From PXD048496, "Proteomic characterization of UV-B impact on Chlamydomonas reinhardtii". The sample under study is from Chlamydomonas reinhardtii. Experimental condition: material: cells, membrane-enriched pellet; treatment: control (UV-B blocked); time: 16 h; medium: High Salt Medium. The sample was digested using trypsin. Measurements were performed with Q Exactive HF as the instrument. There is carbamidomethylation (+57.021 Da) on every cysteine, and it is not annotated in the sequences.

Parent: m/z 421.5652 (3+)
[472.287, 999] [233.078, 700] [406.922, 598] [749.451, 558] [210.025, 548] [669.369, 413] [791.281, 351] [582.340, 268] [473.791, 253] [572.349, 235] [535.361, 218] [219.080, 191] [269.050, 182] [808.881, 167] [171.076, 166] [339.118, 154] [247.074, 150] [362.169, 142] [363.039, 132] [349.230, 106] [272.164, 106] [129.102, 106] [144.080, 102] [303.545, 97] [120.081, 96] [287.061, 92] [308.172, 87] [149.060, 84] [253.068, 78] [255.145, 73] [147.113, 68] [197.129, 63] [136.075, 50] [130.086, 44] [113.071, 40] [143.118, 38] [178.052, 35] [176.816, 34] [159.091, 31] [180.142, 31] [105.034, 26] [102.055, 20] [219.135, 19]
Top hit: DMAPVVDFLKK
Confidence: good, 90%
Close rivals: -
Monoisotopic mass: 1261.6740 Da; Precursor mass error: -0.2 ppm; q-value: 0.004; Protein: Heat shock protein 90C (HSP90C, Q66T67); Protein's organism: Chlamydomonas reinhardtii; Observed mass: 1261.674 Da
What each peak is:
749.451 → y6
535.361 → y4
219.080 → a2
247.074 → b2
129.102 → y1-H2O
120.081 → imm. F
147.113 → y1
130.086 → y1-NH3